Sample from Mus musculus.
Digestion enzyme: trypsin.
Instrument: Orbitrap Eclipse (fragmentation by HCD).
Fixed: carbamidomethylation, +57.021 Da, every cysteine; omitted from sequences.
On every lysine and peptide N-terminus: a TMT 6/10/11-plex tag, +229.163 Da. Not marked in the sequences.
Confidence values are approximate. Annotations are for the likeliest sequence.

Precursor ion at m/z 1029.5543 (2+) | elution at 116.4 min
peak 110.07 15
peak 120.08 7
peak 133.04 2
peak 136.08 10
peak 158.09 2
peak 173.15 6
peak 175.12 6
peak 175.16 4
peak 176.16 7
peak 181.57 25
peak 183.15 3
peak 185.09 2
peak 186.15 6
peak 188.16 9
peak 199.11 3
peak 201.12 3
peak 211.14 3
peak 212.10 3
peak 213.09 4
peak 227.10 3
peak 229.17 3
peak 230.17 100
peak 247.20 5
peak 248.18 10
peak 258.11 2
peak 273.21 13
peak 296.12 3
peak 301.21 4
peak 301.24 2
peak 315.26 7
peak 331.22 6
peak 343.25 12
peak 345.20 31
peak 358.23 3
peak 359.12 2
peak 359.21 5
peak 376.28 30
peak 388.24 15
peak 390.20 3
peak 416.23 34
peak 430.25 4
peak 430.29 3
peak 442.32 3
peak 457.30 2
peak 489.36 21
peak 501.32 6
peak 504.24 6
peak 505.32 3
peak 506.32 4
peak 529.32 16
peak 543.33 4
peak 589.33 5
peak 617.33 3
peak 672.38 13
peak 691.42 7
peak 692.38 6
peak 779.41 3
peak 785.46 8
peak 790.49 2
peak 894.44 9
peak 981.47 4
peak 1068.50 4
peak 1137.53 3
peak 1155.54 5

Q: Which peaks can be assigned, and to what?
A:
376.28 y1
489.36 y2
691.42 y4
790.49 y5
345.20 b1
416.23 b2
529.32 b3
692.38 b4
779.41 b5
894.44 b6
981.47 b7
1068.50 b8
1155.54 b9
1137.53 b9-18
388.24 a2
501.32 a3
136.08 Imm-Y
230.17 whole tag

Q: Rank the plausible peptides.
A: DAIYSDSSSLVSDLK, very high

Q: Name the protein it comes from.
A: E3 ubiquitin-protein ligase MYCBP2 (Mycbp2, Q7TPH6), residues 665 to 679.